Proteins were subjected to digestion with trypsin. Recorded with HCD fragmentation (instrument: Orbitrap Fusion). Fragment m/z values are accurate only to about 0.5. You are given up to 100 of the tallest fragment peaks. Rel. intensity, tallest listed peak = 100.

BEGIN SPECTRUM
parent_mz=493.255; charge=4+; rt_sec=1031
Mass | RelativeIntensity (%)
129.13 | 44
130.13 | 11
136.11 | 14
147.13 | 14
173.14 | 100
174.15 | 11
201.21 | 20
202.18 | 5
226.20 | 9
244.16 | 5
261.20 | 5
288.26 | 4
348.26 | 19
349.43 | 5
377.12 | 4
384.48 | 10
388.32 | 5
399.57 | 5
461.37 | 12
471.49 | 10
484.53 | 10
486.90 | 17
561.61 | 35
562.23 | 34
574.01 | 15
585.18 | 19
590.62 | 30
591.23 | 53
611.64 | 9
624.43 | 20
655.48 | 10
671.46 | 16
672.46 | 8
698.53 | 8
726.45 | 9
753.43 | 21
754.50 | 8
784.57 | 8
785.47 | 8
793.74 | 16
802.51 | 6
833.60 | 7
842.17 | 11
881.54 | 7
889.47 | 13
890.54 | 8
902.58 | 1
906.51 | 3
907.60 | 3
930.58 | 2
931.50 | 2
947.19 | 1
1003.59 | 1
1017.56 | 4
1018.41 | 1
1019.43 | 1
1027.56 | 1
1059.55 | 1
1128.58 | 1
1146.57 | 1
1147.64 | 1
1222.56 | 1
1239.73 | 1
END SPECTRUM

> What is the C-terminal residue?
Lysine (K).

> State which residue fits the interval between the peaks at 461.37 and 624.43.
The gap comes to 163.06. The residue that fits is tyrosine (Y), residue mass 163.06.

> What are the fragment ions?
y1-H2O: 129.13
imm. Y: 136.11
y1: 147.13
a2: 173.14
b2: 201.21
y2-NH3: 244.16
y2: 261.20
b3: 288.26
y3: 348.26
y6++: 377.12
y4: 461.37
y12+++: 486.90
y14+++: 561.61
y15+++: 590.62
y5: 624.43
y6: 753.43
y6 iso1: 754.50
y13++: 793.74
y14++: 842.17
y7: 881.54

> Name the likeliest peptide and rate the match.
SLSPQDRAAYKEYISNK (almost certain, 99%)

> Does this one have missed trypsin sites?
Cleavage did not occur after R7 and K11; the total is 2.

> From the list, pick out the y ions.
y1, y2, y3, y4, y5, y6, y7, y12, y13, y14 and y15.

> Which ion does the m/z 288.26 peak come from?
m/z 288.26: b3, the first 3 residues (SLS), charge 1+.